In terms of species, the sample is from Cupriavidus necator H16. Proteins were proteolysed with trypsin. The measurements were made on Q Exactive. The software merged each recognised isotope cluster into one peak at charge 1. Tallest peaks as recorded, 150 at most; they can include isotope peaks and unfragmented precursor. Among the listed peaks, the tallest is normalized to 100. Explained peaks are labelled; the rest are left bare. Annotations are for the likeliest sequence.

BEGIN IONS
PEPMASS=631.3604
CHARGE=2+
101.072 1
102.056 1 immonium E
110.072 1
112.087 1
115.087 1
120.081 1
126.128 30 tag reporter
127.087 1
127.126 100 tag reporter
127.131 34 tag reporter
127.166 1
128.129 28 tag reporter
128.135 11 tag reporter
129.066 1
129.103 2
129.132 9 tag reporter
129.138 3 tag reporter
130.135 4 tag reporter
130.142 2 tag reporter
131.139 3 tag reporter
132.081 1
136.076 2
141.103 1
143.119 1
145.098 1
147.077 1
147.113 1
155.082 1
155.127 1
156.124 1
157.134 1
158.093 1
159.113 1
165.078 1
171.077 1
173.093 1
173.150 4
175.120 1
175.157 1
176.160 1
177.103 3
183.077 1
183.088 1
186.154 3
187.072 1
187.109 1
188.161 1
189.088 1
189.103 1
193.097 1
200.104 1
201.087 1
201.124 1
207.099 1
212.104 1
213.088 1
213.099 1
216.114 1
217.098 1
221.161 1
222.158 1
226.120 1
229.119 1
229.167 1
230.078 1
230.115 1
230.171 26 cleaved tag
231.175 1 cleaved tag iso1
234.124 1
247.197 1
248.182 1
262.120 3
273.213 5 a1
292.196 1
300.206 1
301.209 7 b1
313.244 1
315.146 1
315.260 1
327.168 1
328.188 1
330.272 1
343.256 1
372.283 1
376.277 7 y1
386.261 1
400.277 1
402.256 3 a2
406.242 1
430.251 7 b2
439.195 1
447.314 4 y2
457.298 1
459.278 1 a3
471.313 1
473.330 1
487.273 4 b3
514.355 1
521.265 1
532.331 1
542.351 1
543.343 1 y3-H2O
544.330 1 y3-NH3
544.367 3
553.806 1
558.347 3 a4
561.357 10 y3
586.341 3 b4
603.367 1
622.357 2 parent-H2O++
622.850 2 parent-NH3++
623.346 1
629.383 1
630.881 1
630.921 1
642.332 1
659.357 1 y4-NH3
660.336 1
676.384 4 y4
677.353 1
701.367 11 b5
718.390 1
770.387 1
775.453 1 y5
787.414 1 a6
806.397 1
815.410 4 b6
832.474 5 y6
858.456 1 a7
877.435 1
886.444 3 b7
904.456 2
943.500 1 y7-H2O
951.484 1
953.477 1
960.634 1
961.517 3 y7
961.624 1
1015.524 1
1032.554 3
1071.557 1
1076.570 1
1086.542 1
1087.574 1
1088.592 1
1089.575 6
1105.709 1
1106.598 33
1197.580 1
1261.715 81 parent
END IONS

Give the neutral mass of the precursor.
1260.706 Da [(m/z − 1.00728) × 2].

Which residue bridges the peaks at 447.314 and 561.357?
Gap 114.043: asparagine (N), residue mass 114.043.

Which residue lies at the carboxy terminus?
K, that is, lysine.

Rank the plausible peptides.
(tmt)-AEGVDNAK(tmt) (confidence 99%)

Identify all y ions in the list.
y1, y2, y3, y4, y5, y6 and y7.

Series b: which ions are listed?
b1, b2, b3, b4, b5, b6 and b7.